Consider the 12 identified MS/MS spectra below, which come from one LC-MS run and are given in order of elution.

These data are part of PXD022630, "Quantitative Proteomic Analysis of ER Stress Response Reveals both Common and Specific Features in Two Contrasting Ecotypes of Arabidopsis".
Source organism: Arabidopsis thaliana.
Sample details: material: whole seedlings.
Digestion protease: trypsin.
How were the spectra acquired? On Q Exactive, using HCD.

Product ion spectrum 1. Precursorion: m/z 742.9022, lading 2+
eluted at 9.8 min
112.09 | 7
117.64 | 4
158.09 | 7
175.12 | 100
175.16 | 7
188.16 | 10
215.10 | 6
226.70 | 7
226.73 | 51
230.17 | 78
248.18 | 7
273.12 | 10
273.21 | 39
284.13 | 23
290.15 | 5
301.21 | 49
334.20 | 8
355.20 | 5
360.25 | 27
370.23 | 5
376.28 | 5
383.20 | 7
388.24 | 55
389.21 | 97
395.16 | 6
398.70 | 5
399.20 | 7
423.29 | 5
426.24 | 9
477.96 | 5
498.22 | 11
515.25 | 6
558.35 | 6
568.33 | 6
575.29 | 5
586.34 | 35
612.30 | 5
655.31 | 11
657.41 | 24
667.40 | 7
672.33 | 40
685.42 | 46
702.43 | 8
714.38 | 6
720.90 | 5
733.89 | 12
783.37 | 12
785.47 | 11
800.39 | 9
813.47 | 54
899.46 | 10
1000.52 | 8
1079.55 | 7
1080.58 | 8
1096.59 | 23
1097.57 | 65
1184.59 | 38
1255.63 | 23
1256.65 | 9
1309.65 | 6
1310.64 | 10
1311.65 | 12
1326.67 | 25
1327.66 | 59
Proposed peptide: (+229.16)-ASPTVQPADVDR
ID confidence: 99%
Modified residues: a TMT 6/10/11-plex tag on the N-terminus
Precursor error: +4.4 ppm
Backbone bonds with an ion: 9 of 11
Ions assigned: 112.09 imm. R-NH3, 158.09 y1-NH3, 175.12 y1, 215.10 internal-DV, 230.17 tag ion, 273.12 y2-NH3, 273.21 a1, 284.13 internal-PAD, 290.15 y2, 301.21 b1, 360.25 a2, 370.23 b2-H2O, 383.20 internal-PADV, 388.24 b2, 389.21 y3, 426.24 internal-PTVQ, 498.22 internal-PADVD, 558.35 a4, 568.33 b4-H2O, 586.34 b4, 655.31 y6-NH3, 657.41 a5, 667.40 b5-H2O, 672.33 y6, 685.42 b5, 733.89 prec-H2O 2+, 783.37 y7-NH3, 785.47 a6, 800.39 y7, 813.47 b6, 899.46 y8, 1000.52 y9, 1079.55 b9-NH3, 1096.59 b9, 1097.57 y10, 1184.59 y11

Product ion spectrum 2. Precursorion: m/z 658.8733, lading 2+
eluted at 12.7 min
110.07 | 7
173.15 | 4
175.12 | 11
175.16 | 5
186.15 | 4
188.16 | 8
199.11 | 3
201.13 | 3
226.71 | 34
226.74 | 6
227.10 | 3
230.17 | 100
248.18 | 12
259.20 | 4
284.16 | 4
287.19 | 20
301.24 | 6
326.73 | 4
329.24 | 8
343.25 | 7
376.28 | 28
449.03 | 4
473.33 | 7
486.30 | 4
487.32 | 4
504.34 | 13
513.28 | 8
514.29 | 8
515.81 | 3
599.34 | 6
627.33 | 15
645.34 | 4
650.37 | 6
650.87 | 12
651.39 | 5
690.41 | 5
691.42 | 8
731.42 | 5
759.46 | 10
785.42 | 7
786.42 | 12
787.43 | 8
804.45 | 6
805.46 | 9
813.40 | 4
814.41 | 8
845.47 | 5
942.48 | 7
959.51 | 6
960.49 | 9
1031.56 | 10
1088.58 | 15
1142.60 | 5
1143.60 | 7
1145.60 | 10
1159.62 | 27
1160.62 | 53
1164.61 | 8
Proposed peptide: (+229.16)-GPENWQK(+229.16)
ID confidence: 90%
Modified residues: a TMT 6/10/11-plex tag on the N-terminus and a TMT 6/10/11-plex tag on K7
Precursor error: +2.3 ppm
Backbone bonds with an ion: 5 of 6
Ions assigned: 230.17 tag ion, 259.20 a1, 287.19 b1, 376.28 y1, 487.32 y2-NH3, 504.34 y2, 513.28 b3, 627.33 b4, 650.37 prec-NH3 2+, 690.41 y3, 785.42 a5, 787.43 y4-NH3, 804.45 y4, 813.40 b5

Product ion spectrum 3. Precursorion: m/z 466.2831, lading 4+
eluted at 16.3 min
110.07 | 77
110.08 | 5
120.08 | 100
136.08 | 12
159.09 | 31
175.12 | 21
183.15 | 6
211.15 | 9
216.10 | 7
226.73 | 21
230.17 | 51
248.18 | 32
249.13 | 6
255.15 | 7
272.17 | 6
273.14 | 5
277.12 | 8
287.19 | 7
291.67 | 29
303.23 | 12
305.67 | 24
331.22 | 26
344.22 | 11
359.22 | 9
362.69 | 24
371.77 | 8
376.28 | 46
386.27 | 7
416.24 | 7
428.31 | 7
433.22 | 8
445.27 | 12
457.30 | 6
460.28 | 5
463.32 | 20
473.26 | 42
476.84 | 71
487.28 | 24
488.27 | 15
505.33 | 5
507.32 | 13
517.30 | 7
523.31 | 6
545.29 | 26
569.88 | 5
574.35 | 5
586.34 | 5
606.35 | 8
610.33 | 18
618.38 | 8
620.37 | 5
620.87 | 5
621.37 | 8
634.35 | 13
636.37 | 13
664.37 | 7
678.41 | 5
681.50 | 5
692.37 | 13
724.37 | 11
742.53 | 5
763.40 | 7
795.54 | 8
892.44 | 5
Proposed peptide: (+229.16)-NEHNWPLIK(+229.16)PR
ID confidence: 99%
Modified residues: a TMT 6/10/11-plex tag on the N-terminus and a TMT 6/10/11-plex tag on K9
Precursor error: +16.3 ppm
Backbone bonds with an ion: 9 of 10
Ions assigned: 110.07 imm. H, 159.09 imm. W, 175.12 y1, 183.15 internal-PL-CO, 211.15 internal-PL, 230.17 tag ion, 255.15 y2-NH3, 272.17 y2, 305.67 b3 2+, 344.22 b1, 362.69 b4 2+, 371.77 y4 2+, 428.31 y5 2+, 445.27 a2, 473.26 b2, 476.84 y6 2+, 569.88 y7 2+, 610.33 b3, 621.37 prec 3+, 681.50 internal-PLIK(+229.16), 724.37 b4, 742.53 y4, 892.44 b5-H2O

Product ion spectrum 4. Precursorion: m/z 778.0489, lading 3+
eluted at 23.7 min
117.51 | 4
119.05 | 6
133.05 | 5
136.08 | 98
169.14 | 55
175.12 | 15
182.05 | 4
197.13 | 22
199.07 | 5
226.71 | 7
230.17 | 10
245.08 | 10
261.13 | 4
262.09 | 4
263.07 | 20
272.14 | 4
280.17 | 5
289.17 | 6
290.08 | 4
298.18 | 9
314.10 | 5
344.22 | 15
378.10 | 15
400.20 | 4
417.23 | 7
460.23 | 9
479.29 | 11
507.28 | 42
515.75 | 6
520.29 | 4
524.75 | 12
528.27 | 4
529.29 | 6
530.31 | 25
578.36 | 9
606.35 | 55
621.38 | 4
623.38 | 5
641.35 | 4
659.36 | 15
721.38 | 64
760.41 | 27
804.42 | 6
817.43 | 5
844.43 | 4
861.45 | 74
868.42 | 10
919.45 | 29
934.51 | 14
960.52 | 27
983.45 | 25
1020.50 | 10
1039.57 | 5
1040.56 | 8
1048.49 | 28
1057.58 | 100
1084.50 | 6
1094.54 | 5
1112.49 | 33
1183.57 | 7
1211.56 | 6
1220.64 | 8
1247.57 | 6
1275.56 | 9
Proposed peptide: (+229.16)-NYVDM(+15.99)DEYPVTTELQNR
ID confidence: 99%
Modified residues: a TMT 6/10/11-plex tag on the N-terminus and oxidation on M5
Precursor error: +15.3 ppm
Backbone bonds with an ion: 16 of 16
Ions assigned: 136.08 imm. Y, 169.14 internal-PV-CO, 175.12 y1, 197.13 internal-PV, 230.17 tag ion, 245.08 internal-DE, 261.13 internal-YP, 263.07 internal-DM(+15.99), 272.14 y2-NH3, 280.17 internal-PVT-H2O, 289.17 y2, 298.18 internal-PVT, 344.22 b1, 378.10 internal-DM(+15.99)D, 400.20 y3-NH3, 417.23 y3, 479.29 a2, 507.28 b2, 520.29 y9-H2O 2+, 528.27 internal-PVTTE, 529.29 y9 2+, 530.31 y4, 578.36 a3, 606.35 b3, 641.35 internal-PVTTEL, 659.36 y5, 721.38 b4, 760.41 y6, 804.42 b5-CH4SO, 844.43 y7-NH3, 861.45 y7, 868.42 b5, 919.45 b6-CH4SO, 960.52 y8, 983.45 b6, 1039.57 y9-H2O, 1040.56 y9-NH3, 1048.49 b7-CH4SO, 1057.58 y9, 1084.50 a7, 1112.49 b7, 1211.56 b8-CH4SO, 1220.64 y10, 1247.57 a8, 1275.56 b8

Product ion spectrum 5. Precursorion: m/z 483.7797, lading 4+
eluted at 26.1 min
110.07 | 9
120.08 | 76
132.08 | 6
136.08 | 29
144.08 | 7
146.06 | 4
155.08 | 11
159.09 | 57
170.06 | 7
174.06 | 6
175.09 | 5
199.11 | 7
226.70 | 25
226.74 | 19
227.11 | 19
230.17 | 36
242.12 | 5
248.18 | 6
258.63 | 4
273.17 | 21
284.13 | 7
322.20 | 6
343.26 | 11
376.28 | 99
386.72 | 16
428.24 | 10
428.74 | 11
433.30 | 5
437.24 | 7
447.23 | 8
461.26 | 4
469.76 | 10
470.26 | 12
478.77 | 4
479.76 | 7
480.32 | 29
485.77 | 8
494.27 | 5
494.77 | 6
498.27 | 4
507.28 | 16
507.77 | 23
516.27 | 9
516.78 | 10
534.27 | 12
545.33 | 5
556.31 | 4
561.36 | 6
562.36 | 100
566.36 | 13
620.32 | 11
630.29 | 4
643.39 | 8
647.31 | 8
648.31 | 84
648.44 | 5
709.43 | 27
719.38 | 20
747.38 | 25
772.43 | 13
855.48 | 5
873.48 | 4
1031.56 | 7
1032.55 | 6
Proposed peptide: (+229.16)-IHYETTGPEIWK(+229.16)
ID confidence: 99%
Modified residues: a TMT 6/10/11-plex tag on the N-terminus and a TMT 6/10/11-plex tag on K12
Precursor error: +17.5 ppm
Backbone bonds with an ion: 8 of 11
Ions assigned: 110.07 imm. H, 136.08 imm. Y, 155.08 internal-GP, 159.09 imm. W, 199.11 internal-PE-CO, 227.11 internal-PE, 230.17 tag ion, 273.17 y2-NH3 2+, 284.13 internal-GPE, 322.20 b3 2+, 343.26 b1, 376.28 y1, 386.72 b4 2+, 428.24 b5-H2O 2+, 437.24 b5 2+, 478.77 b6-H2O 2+, 480.32 b2, 507.28 b7-H2O 2+, 516.27 b7 2+, 516.78 b7 2+ iso1, 545.33 y2-NH3, 562.36 y2, 620.32 b9-H2O 2+, 643.39 b3, 772.43 b4, 855.48 b5-H2O, 873.48 b5, 1031.56 b7, 1032.55 b7 iso1

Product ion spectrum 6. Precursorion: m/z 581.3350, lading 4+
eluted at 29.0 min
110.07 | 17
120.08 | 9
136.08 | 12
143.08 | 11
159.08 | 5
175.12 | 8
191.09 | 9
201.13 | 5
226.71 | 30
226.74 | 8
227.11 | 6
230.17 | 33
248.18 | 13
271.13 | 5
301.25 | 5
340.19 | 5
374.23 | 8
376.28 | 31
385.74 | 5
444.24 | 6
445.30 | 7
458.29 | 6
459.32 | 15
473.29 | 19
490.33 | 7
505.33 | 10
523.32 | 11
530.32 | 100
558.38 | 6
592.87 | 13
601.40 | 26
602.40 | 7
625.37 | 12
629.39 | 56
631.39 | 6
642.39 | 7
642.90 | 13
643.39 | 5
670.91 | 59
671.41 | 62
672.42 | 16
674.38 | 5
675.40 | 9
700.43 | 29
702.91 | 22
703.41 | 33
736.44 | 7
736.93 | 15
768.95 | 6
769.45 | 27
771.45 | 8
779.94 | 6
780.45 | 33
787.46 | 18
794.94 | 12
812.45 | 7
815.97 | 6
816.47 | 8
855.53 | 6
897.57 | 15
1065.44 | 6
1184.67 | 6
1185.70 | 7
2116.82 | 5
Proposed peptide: (+229.16)-SGVGVASMGVMRPELVM(+15.99)K(+229.16)
ID confidence: 95%
Modified residues: a TMT 6/10/11-plex tag on the N-terminus, oxidation on M17 and a TMT 6/10/11-plex tag on K18
Precursor error: +18.7 ppm
Backbone bonds with an ion: 9 of 17
Ions assigned: 230.17 tag ion, 340.19 internal-PEL, 374.23 b2, 376.28 y1, 444.24 internal-GVMR, 445.30 a3, 459.32 y2-CH4SO, 473.29 b3, 523.32 y2, 530.32 b4, 558.38 y3-CH4SO, 601.40 a5, 602.40 a5 iso1, 629.39 b5, 670.91 y10-CH4SO 2+, 671.41 y10-CH4SO 2+ iso1, 700.43 b6, 702.91 y10 2+, 703.41 y10 2+ iso1, 769.45 b7-H2O, 787.46 b7, 897.57 y6-CH4SO

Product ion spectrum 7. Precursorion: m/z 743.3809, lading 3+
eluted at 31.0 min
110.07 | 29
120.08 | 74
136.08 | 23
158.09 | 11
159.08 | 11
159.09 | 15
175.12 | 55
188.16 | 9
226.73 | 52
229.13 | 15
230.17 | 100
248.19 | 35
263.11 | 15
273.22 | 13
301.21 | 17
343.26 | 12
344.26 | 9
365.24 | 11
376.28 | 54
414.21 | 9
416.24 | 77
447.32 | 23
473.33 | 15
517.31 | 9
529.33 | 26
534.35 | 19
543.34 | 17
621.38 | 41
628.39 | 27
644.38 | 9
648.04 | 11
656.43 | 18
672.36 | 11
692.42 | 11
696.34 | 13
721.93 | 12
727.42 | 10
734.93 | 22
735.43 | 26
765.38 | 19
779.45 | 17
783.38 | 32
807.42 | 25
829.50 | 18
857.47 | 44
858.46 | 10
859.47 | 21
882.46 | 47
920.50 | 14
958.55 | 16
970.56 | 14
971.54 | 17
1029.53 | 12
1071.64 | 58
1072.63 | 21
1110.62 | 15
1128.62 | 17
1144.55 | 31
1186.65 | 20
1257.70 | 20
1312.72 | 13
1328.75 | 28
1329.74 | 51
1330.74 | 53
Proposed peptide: (+229.16)-YESSSVFDFSASASSAK(+229.16)
ID confidence: 99%
Modified residues: a TMT 6/10/11-plex tag on the N-terminus and a TMT 6/10/11-plex tag on K17
Precursor error: +7.1 ppm
Backbone bonds with an ion: 11 of 16
Ions assigned: 120.08 imm. F, 136.08 imm. Y, 230.17 tag ion, 365.24 a1, 376.28 y1, 447.32 y2, 534.35 y3, 621.38 y4, 692.42 y5, 696.34 b4, 765.38 b5-H2O, 779.45 y6, 783.38 b5, 882.46 b6, 920.50 y8-NH3, 1029.53 b7, 1144.55 b8

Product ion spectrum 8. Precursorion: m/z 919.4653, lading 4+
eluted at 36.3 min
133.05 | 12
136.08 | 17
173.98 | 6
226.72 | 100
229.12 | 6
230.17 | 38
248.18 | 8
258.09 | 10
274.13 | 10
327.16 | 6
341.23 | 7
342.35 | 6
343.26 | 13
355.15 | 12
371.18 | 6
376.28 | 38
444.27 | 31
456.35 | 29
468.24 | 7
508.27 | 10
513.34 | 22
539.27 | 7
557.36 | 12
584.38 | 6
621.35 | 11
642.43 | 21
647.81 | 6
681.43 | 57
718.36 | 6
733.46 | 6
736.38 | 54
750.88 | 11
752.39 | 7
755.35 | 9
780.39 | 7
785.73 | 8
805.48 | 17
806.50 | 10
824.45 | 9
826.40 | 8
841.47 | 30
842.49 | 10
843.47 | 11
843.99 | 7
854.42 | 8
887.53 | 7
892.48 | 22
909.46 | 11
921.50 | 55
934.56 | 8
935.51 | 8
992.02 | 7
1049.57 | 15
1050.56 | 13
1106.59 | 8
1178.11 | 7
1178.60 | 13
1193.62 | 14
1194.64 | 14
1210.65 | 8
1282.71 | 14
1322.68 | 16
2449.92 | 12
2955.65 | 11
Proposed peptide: (+229.16)-LIWYEDGSQPPC(+57.02)LASEVGTNNC(+57.02)IC(+57.02)PAHK(+229.16)
ID confidence: 99%
Modified residues: a TMT 6/10/11-plex tag on the N-terminus, carbamidomethylation on C12, carbamidomethylation on C22, carbamidomethylation on C24 and a TMT 6/10/11-plex tag on K28
Precursor error: +16.0 ppm
Backbone bonds with an ion: 14 of 27
Source protein: Serine decarboxylase (SDC, Q9MA74)
Protein positions: 455-482
Ions assigned: 133.05 imm. C(cam), 136.08 imm. Y, 230.17 tag ion, 341.23 y4 2+, 343.26 b1, 355.15 internal-PPC(+57.02), 371.18 internal-PC(+57.02)L, 376.28 y1, 456.35 b2, 468.24 internal-PPC(+57.02)L, 513.34 y2, 539.27 internal-PPC(+57.02)LA, 584.38 y3, 642.43 b3, 681.43 y4, 750.88 y11 2+, 805.48 b4, 806.50 b4 iso1, 824.45 y5-NH3, 841.47 y5, 934.56 b5, 992.02 y16-NH3 2+, 1049.57 b6, 1050.56 b6 iso1, 1106.59 b7, 1193.62 b8, 1194.64 b8 iso1

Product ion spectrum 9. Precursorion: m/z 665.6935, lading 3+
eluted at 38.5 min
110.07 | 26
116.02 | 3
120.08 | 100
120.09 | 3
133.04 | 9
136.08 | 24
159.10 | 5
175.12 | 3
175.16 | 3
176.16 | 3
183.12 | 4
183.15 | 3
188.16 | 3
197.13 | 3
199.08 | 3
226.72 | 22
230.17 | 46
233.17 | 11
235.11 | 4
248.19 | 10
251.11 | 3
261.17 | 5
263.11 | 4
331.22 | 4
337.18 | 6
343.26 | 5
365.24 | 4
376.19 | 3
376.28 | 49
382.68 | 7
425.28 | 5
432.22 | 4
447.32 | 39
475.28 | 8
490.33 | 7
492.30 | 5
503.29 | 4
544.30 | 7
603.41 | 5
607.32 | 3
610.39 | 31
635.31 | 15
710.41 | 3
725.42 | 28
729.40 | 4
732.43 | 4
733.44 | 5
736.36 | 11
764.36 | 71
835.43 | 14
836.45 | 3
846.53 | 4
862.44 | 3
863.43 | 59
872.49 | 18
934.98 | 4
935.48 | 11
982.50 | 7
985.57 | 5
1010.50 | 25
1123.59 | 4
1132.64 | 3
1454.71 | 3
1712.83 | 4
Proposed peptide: (+229.16)-TSGC(+57.02)EVFLFDYAK(+229.16)
ID confidence: 99%
Modified residues: a TMT 6/10/11-plex tag on the N-terminus, carbamidomethylation on C4 and a TMT 6/10/11-plex tag on K13
Precursor error: +18.1 ppm
Backbone bonds with an ion: 11 of 12
Ions assigned: 120.08 imm. F, 133.04 imm. C(cam), 136.08 imm. Y, 230.17 tag ion, 233.17 internal-FL-CO, 235.11 internal-YA, 261.17 internal-FL, 263.11 internal-FD, 331.22 b1, 376.19 internal-EVF, 376.28 y1, 447.32 y2, 475.28 b3, 607.32 a4, 610.39 y3, 635.31 b4, 725.42 y4, 736.36 a5, 764.36 b5, 835.43 a6, 863.43 b6, 872.49 y5, 982.50 a7, 985.57 y6, 1010.50 b7, 1123.59 b8, 1132.64 y7

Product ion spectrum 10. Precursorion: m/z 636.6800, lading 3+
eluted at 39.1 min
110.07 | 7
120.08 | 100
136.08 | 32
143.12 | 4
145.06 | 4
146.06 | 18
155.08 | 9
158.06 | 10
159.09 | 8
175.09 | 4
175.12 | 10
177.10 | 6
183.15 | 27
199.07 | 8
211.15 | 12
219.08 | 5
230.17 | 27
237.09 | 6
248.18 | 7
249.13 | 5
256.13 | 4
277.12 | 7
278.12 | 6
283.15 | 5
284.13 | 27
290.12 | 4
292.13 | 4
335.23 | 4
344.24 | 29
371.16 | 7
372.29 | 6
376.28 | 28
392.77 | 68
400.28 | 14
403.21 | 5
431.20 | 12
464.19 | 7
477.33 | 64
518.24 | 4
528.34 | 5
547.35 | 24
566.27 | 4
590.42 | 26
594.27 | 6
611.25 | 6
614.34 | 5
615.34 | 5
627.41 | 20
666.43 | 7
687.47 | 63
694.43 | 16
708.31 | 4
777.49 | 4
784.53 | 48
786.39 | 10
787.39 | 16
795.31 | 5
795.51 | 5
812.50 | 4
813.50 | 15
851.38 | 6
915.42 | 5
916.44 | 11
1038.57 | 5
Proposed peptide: (+42.01)-SSPGEFYNSLPPITK(+229.16)
ID confidence: 90%
Modified residues: acetylation on the N-terminus and a TMT 6/10/11-plex tag on K15
Precursor error: +15.8 ppm
Backbone bonds with an ion: 6 of 14
Ions assigned: 120.08 imm. F, 136.08 imm. Y, 155.08 internal-PG, 183.15 internal-LP-CO, 199.07 b2-H2O, 211.15 internal-LP, 230.17 tag ion, 249.13 internal-EF-CO, 277.12 internal-EF, 278.12 internal-YN, 284.13 internal-PGE, 335.23 y4-H2O 2+, 344.24 y4 2+, 371.16 b4, 376.28 y1, 392.77 y5 2+, 431.20 internal-PGEF, 477.33 y2, 590.42 y3, 594.27 internal-PGEFY, 687.47 y4, 708.31 internal-PGEFYN, 784.53 y5

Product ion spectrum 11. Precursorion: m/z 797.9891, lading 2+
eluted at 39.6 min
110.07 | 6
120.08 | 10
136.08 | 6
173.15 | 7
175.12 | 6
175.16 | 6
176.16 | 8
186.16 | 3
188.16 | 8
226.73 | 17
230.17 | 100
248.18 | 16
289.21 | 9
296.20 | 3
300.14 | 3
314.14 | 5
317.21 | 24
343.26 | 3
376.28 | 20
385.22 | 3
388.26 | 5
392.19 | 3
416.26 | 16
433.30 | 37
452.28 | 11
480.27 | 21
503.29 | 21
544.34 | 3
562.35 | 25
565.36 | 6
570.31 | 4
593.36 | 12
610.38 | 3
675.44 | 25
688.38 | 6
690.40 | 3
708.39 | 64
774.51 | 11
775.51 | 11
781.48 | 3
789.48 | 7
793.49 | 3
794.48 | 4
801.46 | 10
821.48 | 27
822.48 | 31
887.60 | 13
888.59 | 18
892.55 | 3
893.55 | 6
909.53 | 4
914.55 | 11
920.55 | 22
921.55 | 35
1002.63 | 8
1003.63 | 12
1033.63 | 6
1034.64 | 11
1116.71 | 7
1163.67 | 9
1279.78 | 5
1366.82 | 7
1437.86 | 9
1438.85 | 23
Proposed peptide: (+229.16)-SYLDLVIEGK(+229.16)
ID confidence: 99%
Modified residues: a TMT 6/10/11-plex tag on the N-terminus and a TMT 6/10/11-plex tag on K10
Precursor error: +15.8 ppm
Backbone bonds with an ion: 9 of 9
Ions assigned: 136.08 imm. Y, 230.17 tag ion, 289.21 a1, 317.21 b1, 376.28 y1, 392.19 internal-YLD, 433.30 y2, 452.28 a2, 480.27 b2, 544.34 y3-H2O, 562.35 y3, 565.36 a3, 593.36 b3, 675.44 y4, 708.39 b4, 774.51 y5, 789.48 prec-NH3 2+, 793.49 a5, 821.48 b5, 887.60 y6, 892.55 a6, 920.55 b6, 1002.63 y7, 1033.63 b7

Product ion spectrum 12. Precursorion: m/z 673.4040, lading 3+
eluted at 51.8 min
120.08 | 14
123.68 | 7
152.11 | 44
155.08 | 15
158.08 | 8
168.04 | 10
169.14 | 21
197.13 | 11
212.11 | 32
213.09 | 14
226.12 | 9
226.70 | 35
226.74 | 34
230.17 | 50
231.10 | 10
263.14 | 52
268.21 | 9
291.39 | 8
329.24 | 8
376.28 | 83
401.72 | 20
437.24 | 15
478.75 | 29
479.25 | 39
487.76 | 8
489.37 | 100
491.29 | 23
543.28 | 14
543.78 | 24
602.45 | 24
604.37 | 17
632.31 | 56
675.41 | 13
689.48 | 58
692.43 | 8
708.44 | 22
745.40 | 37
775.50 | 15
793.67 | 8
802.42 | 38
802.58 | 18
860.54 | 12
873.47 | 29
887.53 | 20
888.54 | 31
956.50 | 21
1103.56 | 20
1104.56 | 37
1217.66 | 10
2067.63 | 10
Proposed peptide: (+229.16)-EASDLGATELLSILK(+229.16)
ID confidence: 99%
Modified residues: a TMT 6/10/11-plex tag on the N-terminus and a TMT 6/10/11-plex tag on K15
Precursor error: +9.4 ppm
Backbone bonds with an ion: 9 of 14
Ions assigned: 230.17 tag ion, 376.28 y1, 489.37 y2, 602.45 y3, 632.31 b4, 689.48 y4, 745.40 b5, 802.42 b6, 873.47 b7, 956.50 b8-H2O, 1103.56 b9